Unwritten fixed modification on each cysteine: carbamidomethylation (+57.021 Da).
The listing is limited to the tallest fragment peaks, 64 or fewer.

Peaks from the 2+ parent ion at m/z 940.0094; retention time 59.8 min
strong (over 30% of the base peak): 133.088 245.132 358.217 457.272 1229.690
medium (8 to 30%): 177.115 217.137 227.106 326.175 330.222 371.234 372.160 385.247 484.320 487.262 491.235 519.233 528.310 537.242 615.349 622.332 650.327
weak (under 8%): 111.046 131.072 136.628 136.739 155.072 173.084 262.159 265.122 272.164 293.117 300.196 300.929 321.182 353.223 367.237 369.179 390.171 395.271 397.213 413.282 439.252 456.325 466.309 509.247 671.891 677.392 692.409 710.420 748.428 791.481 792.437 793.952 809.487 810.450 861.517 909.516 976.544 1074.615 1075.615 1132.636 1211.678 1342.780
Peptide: EYPFIPGVDIAGTVVSSK
Probability: 99%
Also possible: none in contention
Modifications: none | Monoisotopic mass: 1877.9775 Da | Matched intensity: 42% | Precursor neutral mass: 1878.004 Da | Order not fixed by the main ion series: E1-Y2, G12-V15, S16-K18
Peak assignments: y(3) (321.182), y(7) (677.392), y(8) (748.428), y(9) (861.517), y(10) (976.544), y(11) (1075.615), y(12) (1132.636), y(13) (1229.690), y(13)++ (615.349), y(14) (1342.780), y(14)++ (671.891), y(16)++ (793.952), b(2) (293.117), b(3) (390.171), b(4) (537.242), b(5) (650.327), y(13)-H2O (1211.678), b(3)-H2O (372.160), b(4)-H2O (519.233), a(2) (265.122), a(4) (509.247), a(5) (622.332), int(TVV) (300.196), int(PFI) (358.217), int(IPGV) (367.237), int(PGVD) (369.179)

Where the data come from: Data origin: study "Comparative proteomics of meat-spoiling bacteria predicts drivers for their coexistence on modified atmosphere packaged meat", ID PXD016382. The sample: material: bacterial cells; medium: meat simulation medium; time: exponential growth phase. Proteolytic enzyme: trypsin. Fragment spectra were generated by HCD and measured on Q Exactive HF-X.